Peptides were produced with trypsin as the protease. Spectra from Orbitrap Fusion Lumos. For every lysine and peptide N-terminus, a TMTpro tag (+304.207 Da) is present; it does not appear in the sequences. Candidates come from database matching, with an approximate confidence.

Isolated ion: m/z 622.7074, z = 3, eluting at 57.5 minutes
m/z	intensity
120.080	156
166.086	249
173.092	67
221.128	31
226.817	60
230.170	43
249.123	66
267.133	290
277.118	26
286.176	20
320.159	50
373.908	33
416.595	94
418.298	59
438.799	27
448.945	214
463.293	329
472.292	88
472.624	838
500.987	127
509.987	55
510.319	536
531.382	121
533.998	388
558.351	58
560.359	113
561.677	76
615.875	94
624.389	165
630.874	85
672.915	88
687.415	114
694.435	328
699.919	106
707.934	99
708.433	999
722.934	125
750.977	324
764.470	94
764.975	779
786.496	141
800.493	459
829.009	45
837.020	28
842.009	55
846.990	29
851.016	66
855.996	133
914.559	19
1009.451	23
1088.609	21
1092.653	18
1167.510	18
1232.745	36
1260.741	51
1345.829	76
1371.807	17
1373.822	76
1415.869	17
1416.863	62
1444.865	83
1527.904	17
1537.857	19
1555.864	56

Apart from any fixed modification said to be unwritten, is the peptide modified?
No, none to report.

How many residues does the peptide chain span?
Peptide length = 11 residues.

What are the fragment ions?
166.086 y1 +F, 267.133 y2 +T, 560.359 b4++, 624.389 b5++ +Q, 672.915 b6++ +P, 1415.869 b7 +A, 708.433 b7++, 764.975 b8++ +L, 800.493 b9++ +A, 851.016 b10++ +T, 249.123 y2-H2O, 320.159 y3-H2O, 438.799 b2-NH3++, 615.875 b5-NH3++, 699.919 b7-NH3++, 842.009 b10-H2O++, 173.092 int AT, 286.176 int LAT, 120.080 Imm-F

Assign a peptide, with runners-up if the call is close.
1. KRPEQPALATF	secure, 99%

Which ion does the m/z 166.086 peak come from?
m/z 166.086 = y1; the last residue (F), charge 1+.

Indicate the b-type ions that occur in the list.
b4, b5, b6, b7, b8, b9 and b10.

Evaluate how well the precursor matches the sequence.
The calculated m/z is 622.7079, so the error is -0.9 ppm.

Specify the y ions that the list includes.
y1 and y2.